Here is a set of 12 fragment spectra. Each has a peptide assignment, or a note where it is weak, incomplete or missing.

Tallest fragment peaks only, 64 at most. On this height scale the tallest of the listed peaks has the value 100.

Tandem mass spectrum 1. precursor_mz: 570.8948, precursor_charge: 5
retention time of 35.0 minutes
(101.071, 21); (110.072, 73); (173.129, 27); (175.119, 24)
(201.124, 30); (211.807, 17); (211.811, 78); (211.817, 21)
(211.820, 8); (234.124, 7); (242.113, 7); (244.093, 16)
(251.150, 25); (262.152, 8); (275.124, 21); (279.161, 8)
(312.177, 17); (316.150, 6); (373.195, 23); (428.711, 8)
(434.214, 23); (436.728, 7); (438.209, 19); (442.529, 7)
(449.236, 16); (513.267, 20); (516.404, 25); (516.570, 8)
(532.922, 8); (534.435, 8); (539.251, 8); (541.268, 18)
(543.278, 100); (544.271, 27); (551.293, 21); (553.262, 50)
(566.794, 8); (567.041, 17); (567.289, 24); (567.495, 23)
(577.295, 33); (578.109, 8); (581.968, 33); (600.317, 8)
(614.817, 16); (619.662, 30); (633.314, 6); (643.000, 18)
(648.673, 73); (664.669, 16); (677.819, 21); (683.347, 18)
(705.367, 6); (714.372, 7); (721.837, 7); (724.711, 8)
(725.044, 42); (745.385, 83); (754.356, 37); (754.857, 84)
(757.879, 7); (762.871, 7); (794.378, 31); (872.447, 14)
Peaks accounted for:
- 175.119: y1 +R
- 312.177: y2 +H
- 449.236: y3 +H
- 577.295: y4 +Q
- 745.385: y6 +PA
- 373.195: y6++
- 614.817: y10++
- 683.347: y11++ +H
- 544.271: y13+++ +HQ
- 872.447: y14++ +L
- 581.968: y14+++
- 619.662: y15+++ +I
- 648.673: y16+++ +S
- 724.711: y18+++ +DL
- 438.209: b5
- 551.293: b6 +I
- 794.378: b8 +QD
- 428.711: y7-NH3++
- 567.289: p-H2O^5
- 567.495: p-NH3^5
- 173.129: internal-LS-CO
- 201.124: internal-LS
- 244.093: internal-QD
- 251.150: internal-LH
- 275.124: internal-HH
- 316.150: internal-DLS
- 434.214: internal-PAQH
- 101.071: immonium Q
- 110.072: immonium H
Best match: GSHGVIQDLSILHQHVQQQPAQHHR
Confidence in the match: 90%
Other possibilities: none in contention
Modified residues: none | Cleavages seen: 15 of 24 | Order taken from the database: G1-V5, H13-Q14, V16-Q19, P20-A21

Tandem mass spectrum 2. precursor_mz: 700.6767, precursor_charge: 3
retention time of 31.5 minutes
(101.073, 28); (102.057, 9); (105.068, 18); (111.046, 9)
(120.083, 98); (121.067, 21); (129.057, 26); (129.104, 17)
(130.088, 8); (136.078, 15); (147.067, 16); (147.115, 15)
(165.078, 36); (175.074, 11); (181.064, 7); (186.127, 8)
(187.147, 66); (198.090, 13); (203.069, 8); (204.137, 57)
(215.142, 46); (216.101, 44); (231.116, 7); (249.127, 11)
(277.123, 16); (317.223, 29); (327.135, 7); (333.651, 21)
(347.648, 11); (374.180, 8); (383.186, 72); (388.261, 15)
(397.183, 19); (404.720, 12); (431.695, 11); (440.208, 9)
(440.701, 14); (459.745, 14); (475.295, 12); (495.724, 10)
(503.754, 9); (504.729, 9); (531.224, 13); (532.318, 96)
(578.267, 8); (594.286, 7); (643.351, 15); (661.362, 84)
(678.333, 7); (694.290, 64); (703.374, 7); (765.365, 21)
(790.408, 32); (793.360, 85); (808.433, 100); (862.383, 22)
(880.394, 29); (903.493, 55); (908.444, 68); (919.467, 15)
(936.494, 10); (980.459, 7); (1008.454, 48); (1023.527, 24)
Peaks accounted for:
- 147.115: y1 +K
- 204.137: y2 +G
- 317.223: y3 +L
- 388.261: y4 +A
- 475.295: y5 +S
- 532.318: y6 +G
- 661.362: y7 +E
- 808.433: y8 +F
- 404.720: y8++
- 936.494: y9 +Q
- 1023.527: y10 +S
- 908.444: y17++
- 130.088: y1-NH3
- 186.127: y2-H2O
- 643.351: y7-H2O
- 919.467: y9-NH3
- 459.745: y9-H2O++
- 503.754: y10-NH3++
- 129.104: a1
- 175.074: internal-DS-CO
- 198.090: internal-SQ-H2O
- 203.069: internal-DS
- 216.101: internal-SQ
- 249.127: internal-FE-CO
- 277.123: internal-FE
- 101.073: immonium Q
- 102.057: immonium E
- 120.083: immonium F
- 136.078: immonium Y
Best match: (carb)-LKDSGRDYVSQFEGSALGK
Confidence in the match: 99%
Other possibilities: none in contention
Modified residues: carbamylation on the N-terminus | Cleavages seen: 11 of 18 | Order taken from the database: L1-K2, D3-V9

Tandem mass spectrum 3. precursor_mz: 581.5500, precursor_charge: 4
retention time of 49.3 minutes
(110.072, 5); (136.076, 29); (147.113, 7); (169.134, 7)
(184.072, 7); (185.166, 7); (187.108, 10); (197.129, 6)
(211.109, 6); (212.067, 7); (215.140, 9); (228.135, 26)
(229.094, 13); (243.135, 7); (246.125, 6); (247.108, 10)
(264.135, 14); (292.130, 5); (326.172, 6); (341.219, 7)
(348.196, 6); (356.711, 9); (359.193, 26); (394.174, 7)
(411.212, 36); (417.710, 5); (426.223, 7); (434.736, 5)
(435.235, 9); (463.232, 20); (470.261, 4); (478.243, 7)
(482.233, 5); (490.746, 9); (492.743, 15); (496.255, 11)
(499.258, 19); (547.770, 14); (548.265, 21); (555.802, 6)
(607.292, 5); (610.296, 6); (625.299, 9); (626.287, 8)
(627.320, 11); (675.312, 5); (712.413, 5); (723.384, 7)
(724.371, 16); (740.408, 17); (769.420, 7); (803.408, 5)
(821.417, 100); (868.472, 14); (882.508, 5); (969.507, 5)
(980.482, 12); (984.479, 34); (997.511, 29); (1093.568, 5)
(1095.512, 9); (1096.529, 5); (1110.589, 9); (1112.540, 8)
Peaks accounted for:
- 147.113: y1 +K
- 359.193: y3 +PD
- 496.255: y4 +H
- 625.299: y5 +E
- 724.371: y6 +V
- 821.417: y7 +P
- 411.212: y7++
- 984.479: y8 +Y
- 492.743: y8++
- 1112.540: y9 +Q
- 478.243: y4-H2O
- 607.292: y5-H2O
- 803.408: y7-H2O
- 1095.512: y9-NH3
- 547.770: y9-H2O++
- 548.265: y9-NH3++
- 326.172: b3-NH3
- 187.108: a2
- 169.134: internal-PV-CO
- 197.129: internal-PV
- 215.140: internal-EL-CO
- 228.135: internal-VQ
- 243.135: internal-EL
- 264.135: internal-QY-CO
- 292.130: internal-QY
- 341.219: internal-LVQ
- 463.232: internal-PVEH
- 470.261: internal-ELVQ
- 675.312: internal-PVEHPD
- 110.072: immonium H
- 136.076: immonium Y
Best match: DVKRELQ(deam)ELVQYPVEHPDK
Confidence in the match: 45%
Other possibilities: DVKRELQELVQYPVEHPDK selected as M+1 - 40%

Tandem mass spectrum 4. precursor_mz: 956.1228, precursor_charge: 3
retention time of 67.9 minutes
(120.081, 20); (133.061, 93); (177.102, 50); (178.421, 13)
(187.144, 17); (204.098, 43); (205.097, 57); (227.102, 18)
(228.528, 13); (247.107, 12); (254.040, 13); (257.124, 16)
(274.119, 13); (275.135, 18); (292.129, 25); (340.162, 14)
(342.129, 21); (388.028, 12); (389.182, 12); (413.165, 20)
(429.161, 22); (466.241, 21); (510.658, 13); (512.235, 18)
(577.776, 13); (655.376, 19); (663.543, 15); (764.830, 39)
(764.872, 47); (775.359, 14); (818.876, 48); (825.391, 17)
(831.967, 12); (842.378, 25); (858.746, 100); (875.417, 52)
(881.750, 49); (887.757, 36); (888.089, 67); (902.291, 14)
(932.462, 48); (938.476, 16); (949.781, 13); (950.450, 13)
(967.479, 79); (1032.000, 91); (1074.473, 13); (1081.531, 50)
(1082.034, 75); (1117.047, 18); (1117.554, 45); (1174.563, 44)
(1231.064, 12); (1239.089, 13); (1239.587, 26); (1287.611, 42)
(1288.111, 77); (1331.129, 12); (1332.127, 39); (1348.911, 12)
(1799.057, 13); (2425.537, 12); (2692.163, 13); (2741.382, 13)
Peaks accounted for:
- 466.241: y4
- 842.378: y8
- 775.359: y14++
- 818.876: y15++ +S
- 875.417: y16++ +I
- 967.479: y18++ +AL
- 1032.000: y19++ +E
- 1081.531: y20++ +V
- 1117.047: y21++ +A
- 1174.563: y22++ +D
- 1239.089: y23++ +E
- 1287.611: y24++ +P
- 858.746: y24+++
- 1331.129: y25++ +S
- 887.757: y25+++
- 205.097: b2 +GF
- 292.129: b3 +S
- 389.182: b4 +P
- 274.119: b3-H2O
- 177.102: a2
- 949.781: p-H2O+++
- 342.129: internal-PED
- 413.165: internal-PEDA
- 429.161: internal-SPED
- 512.235: internal-PEDAV
- 120.081: immonium F
- 888.089: y25+++ M+1
- 1082.034: y20++ M+1
- 1117.554: y21++ M+1
- 1239.587: y23++ M+1
- 1288.111: y24++ M+1
Best match: GFSPEDAVEALISNSHQLQGGFDGYAR selected as M+1
Confidence in the match: 90%
Other possibilities: none in contention
Modified residues: none | Cleavages seen: 13 of 26 | Order taken from the database: G1-F2, A10-L11, N14-Q19, G20-D23, G24-R27

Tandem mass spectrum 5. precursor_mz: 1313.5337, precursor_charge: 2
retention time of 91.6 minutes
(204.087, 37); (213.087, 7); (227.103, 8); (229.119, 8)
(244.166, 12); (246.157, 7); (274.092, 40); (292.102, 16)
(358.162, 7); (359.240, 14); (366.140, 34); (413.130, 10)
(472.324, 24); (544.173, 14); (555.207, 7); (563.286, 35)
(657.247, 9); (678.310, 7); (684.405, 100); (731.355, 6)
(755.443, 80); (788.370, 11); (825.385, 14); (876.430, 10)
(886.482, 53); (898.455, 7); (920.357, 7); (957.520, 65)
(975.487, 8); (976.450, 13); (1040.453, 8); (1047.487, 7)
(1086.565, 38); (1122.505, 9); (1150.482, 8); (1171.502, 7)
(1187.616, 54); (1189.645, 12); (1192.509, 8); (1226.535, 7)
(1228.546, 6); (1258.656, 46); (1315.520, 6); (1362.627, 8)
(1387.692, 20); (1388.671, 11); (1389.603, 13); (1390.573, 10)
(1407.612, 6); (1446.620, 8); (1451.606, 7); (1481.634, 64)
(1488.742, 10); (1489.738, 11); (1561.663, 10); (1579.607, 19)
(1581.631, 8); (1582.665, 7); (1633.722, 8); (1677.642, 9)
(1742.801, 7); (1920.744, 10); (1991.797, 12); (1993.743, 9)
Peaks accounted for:
- 246.157: y2 +AR
- 359.240: y3 +L
- 472.324: y4 +I
- 684.405: y6 +PD
- 755.443: y7 +A
- 886.482: y8 +M
- 957.520: y9 +A
- 1086.565: y10 +E
- 1187.616: y11 +T
- 1258.656: y12 +A
- 1387.692: y13 +E
- 1488.742: y14 +T
- 213.087: internal-PD
- 229.119: internal-DI
- 1489.738: y14 M+1
Best match: (ac)-MGDDEDAC(cam)SDTEATEAMAPDILAR
Confidence in the match: 99%
Other possibilities: none in contention
Modified residues: acetylation on the N-terminus and carbamidomethylation on C8 | Cleavages seen: 12 of 23 | Order taken from the database: M1-D10, P19-D20, A23-R24

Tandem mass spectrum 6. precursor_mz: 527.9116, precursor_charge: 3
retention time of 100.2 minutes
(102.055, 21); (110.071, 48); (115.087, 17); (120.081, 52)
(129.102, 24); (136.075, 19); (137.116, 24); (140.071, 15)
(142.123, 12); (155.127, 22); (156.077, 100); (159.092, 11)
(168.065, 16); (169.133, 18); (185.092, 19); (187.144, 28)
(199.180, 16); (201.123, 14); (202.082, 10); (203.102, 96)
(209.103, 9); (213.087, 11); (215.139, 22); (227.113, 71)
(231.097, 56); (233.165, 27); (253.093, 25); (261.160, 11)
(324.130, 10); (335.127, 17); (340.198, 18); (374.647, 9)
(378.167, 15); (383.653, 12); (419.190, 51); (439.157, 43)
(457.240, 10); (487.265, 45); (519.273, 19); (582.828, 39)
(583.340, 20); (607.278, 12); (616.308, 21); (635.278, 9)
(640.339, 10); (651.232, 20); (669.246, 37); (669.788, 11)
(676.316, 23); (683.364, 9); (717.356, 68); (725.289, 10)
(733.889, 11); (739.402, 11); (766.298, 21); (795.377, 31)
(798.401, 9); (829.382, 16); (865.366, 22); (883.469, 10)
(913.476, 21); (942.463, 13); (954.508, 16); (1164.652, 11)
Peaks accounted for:
- 156.077: y1 +H
- 227.113: y2 +A
- 340.198: y3 +I
- 487.265: y4 +F
- 616.308: y5 +E
- 717.356: y6 +T
- 913.476: y8 +PV
- 457.240: y8++
- 676.316: y12++
- 231.097: b2 +TE
- 669.246: b6
- 335.127: b6++
- 766.298: b7 +P
- 383.653: b7++
- 865.366: b8 +V
- 209.103: y2-H2O
- 213.087: b2-H2O
- 651.232: b6-H2O
- 374.647: b7-H2O++
- 203.102: a2
- 201.123: internal-VT
- 233.165: internal-FI-CO
- 253.093: internal-HD
- 261.160: internal-FI
- 324.130: internal-GEH
- 378.167: internal-TEF
- 439.157: internal-GEHD
- 102.055: immonium E
- 110.071: immonium H
- 120.081: immonium F
Best match: TEGEHDPVTEFIAH
Confidence in the match: 99%
Other possibilities: none in contention
Modified residues: none | Cleavages seen: 9 of 13 | Order taken from the database: T1-E2, G3-D6

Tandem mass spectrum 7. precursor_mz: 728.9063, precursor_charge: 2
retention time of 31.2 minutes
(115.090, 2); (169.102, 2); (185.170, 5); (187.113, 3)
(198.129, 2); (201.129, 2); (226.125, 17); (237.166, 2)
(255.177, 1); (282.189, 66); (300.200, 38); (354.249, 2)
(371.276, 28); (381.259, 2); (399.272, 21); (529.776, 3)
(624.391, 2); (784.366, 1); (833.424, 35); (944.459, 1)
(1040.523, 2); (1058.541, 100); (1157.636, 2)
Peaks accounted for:
- 833.424: y8
- 1058.541: y10 +PQ
- 529.776: y10++
- 1157.636: y11 +V
- 944.459: y9-NH3
- 1040.523: y10-H2O
Best match: VSLVPQLSATGEQK
Confidence in the match: 60%
Other possibilities: none in contention

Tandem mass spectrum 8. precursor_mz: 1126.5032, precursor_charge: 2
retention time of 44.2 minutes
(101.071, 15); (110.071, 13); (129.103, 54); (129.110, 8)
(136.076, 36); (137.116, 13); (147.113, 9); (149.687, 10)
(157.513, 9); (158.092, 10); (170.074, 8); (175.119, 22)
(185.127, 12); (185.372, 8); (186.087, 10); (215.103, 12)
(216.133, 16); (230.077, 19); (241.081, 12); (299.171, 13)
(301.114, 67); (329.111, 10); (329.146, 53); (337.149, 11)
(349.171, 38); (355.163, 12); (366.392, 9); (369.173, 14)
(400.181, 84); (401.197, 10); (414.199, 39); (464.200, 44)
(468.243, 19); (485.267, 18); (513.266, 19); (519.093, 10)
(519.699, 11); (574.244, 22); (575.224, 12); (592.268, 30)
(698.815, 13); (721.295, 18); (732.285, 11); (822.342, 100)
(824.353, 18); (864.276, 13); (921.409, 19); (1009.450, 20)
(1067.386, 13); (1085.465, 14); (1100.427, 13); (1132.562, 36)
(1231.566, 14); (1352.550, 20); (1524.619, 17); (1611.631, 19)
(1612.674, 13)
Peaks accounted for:
- 349.171: y3 +SKD
- 464.200: y4 +D
- 592.268: y5 +Q
- 721.295: y6 +E
- 822.342: y7 +T
- 921.409: y8 +V
- 1524.619: y14
- 1611.631: y15 +S
- 215.103: b2 +VD
- 329.146: b3 +N
- 400.181: b4 +A
- 513.266: b5 +L
- 574.244: y5-H2O
- 575.224: y5-NH3
- 485.267: a5
- 158.092: internal-NA-CO
- 185.127: internal-AL
- 186.087: internal-NA
- 216.133: internal-SK
- 230.077: internal-DN
- 299.171: internal-NAL
- 301.114: internal-DNA
- 414.199: internal-DNAL
- 101.071: immonium Q
Best match: VDNALQSGN(deam)SQESVTEQDSKD
Confidence in the match: 60%
Other possibilities: VDNALQSGNSQ(deam)ESVTEQDSKD - 40%

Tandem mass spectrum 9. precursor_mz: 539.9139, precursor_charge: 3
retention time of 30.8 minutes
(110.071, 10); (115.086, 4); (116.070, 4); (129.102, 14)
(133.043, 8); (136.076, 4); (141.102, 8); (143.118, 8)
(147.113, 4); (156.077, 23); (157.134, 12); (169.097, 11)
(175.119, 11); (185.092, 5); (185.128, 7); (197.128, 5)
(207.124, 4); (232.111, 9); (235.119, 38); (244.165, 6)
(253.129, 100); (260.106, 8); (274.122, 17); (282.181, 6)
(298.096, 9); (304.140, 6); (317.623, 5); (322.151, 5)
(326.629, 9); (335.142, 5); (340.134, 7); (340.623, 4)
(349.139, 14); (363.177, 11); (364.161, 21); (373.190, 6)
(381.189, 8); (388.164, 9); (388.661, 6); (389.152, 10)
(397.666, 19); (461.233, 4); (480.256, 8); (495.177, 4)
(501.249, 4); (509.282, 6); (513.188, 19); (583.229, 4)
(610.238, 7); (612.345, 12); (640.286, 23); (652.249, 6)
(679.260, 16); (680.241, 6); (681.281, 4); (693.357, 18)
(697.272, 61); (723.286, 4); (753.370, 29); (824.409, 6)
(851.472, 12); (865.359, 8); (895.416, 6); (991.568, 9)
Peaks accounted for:
- 156.077: y1 +H
- 253.129: y2 +P
- 381.189: y3 +Q
- 480.256: y4 +V
- 640.286: y5 +C(cam)
- 753.370: y6 +L
- 824.409: y7 +A
- 461.233: y8++ +P
- 185.092: b2 +SP
- 322.151: b3 +H
- 583.229: b5 +C(cam)T
- 697.272: b6 +N
- 349.139: b6++
- 397.666: b7++ +P
- 865.359: b8 +A
- 235.119: y2-H2O
- 363.177: y3-H2O
- 364.161: y3-NH3
- 304.140: b3-H2O
- 679.260: b6-H2O
- 680.241: b6-NH3
- 340.134: b6-H2O++
- 340.623: b6-NH3++
- 388.661: b7-H2O++
- 389.152: b7-NH3++
- 141.102: internal-PA-CO
- 157.134: internal-AL-CO
- 169.097: internal-PA
- 185.128: internal-AL
- 232.111: internal-C(cam)V-CO
- 260.106: internal-C(cam)V
- 274.122: internal-LC(cam)
- 282.181: internal-PAL
- 298.096: internal-HC(cam)
- 373.190: internal-LC(cam)V
- 388.164: internal-C(cam)VQ
- 501.249: internal-LC(cam)VQ
- 513.188: internal-HC(cam)TN
- 610.238: internal-PHC(cam)TN
- 110.071: immonium H
- 133.043: immonium C(cam)
Best match: SPHC(cam)TNPALC(cam)VQPH
Confidence in the match: 99%
Other possibilities: none in contention
Modified residues: carbamidomethylation on C4 and carbamidomethylation on C10 | Cleavages seen: 11 of 13 | Order taken from the database: S1-P2, C4-T5

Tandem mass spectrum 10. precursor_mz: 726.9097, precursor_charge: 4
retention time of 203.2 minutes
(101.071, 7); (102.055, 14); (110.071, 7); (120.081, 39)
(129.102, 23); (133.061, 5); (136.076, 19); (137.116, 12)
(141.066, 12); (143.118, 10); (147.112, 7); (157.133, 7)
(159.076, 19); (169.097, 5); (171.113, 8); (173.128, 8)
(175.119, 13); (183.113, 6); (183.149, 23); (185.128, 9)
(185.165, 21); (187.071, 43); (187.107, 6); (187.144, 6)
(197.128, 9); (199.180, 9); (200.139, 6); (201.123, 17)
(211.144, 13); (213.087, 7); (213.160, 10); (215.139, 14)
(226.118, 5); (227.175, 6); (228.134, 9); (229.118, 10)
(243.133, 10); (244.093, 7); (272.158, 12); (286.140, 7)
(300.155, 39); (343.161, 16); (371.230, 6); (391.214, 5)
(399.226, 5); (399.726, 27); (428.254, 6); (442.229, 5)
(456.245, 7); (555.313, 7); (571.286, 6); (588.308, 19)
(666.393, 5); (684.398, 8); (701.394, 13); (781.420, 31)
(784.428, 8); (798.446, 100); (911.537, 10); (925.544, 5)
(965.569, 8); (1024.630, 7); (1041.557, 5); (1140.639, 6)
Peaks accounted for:
- 133.061: y1 +N
- 588.308: y5
- 701.394: y6 +I
- 798.446: y7 +P
- 399.726: y7++
- 911.537: y8 +L
- 187.071: b2 +GE
- 300.155: b3 +L
- 399.226: b4 +V
- 456.245: b5 +G
- 244.093: y2-H2O
- 571.286: y5-NH3
- 781.420: y7-NH3
- 391.214: y7-NH3++
- 159.076: a2
- 272.158: a3
- 371.230: a4
- 143.118: internal-GL-CO
- 171.113: internal-GL
- 183.149: internal-LP-CO
- 185.165: internal-LV-CO
- 199.180: internal-LL-CO
- 201.123: internal-LD-CO
- 211.144: internal-LP
- 213.160: internal-LV
- 215.139: internal-EL-CO
- 227.175: internal-LL
- 228.134: internal-GGL
- 229.118: internal-LD
- 243.133: internal-EL
- 286.140: internal-GLD
- 343.161: internal-GGLD
- 666.393: internal-PILRGE
- 102.055: immonium E
Best match: GELVGGLDIVKELKENGELLPILRGEN
Confidence in the match: 90%
Other possibilities: none in contention
Modified residues: none | Cleavages seen: 9 of 26 | Order taken from the database: G1-E2, G6-L19, L23-E26

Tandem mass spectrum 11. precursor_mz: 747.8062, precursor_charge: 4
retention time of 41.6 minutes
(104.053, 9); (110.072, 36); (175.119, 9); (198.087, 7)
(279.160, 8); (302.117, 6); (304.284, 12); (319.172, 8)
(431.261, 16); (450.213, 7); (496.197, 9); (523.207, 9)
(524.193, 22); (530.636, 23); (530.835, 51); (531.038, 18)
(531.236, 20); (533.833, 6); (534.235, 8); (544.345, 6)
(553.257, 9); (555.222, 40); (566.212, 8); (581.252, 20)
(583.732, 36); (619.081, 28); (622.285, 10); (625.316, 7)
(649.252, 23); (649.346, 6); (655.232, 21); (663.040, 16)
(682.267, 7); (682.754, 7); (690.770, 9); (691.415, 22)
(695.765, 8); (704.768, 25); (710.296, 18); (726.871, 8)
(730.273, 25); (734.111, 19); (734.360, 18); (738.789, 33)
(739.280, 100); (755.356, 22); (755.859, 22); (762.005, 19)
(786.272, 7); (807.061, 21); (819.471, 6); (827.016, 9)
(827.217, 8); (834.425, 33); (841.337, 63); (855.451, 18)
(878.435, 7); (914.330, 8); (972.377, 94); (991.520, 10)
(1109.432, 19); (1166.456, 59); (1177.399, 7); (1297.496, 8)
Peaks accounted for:
- 175.119: y1 +R
- 319.172: y3 +GS
- 450.213: y4 +M
- 581.252: y5 +M
- 710.296: y6 +E
- 841.337: y7 +M
- 972.377: y8 +M
- 1109.432: y9 +H
- 555.222: y9++
- 1166.456: y10 +G
- 583.732: y10++
- 1297.496: y11 +M
- 649.252: y11++
- 690.770: y12-H2O++
- 104.053: immonium M
- 110.072: immonium H
Best match: (carb)-ALTHHPAAMSNGNMNTMGHMMEMMGSR
Confidence in the match: 90%
Other possibilities: none in contention
Modified residues: carbamylation on the N-terminus | Cleavages seen: 10 of 26 | Order taken from the database: A1-T16, G25-S26

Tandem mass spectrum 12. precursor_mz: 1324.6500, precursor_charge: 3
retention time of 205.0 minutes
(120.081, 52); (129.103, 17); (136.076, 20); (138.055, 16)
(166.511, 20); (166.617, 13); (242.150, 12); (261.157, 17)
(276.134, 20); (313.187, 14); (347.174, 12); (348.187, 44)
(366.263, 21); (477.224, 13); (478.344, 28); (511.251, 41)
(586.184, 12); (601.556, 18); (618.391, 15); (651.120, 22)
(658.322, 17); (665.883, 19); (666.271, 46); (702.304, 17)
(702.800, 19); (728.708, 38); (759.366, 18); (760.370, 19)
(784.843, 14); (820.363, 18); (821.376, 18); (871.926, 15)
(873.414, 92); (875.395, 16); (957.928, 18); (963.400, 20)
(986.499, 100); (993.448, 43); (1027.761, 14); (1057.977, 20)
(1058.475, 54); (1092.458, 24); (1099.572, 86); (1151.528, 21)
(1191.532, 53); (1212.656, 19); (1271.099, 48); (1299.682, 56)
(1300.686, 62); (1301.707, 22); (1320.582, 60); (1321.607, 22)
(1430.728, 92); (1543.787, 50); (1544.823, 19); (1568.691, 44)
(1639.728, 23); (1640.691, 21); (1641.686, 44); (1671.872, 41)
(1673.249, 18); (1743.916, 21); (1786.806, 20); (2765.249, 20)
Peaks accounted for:
- 261.157: y2 +NK
- 348.187: y3 +S
- 511.251: y4 +Y
- 658.322: y5 +F
- 759.366: y6 +T
- 873.414: y7 +N
- 986.499: y8 +I
- 1099.572: y9 +I
- 1212.656: y10 +L
- 1299.682: y11 +S
- 1430.728: y12 +M
- 1671.872: y14 +QL
- 821.376: b14++
- 129.103: y1-H2O
- 313.187: internal-IAQ
- 347.174: internal-AFQ
- 120.081: immonium F
- 136.076: immonium Y
- 1300.686: y11 M+1
Best match: (carb)-EEVHLGEKEVETFAFQAEIAQLMSLIINTFYSNK
Confidence in the match: 75%
Other possibilities: EEVHLGEK(carb)EVETFAFQAEIAQLMSLIINTFYSNK - 15%

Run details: The material is from Homo sapiens. Fragmentation used: HCD.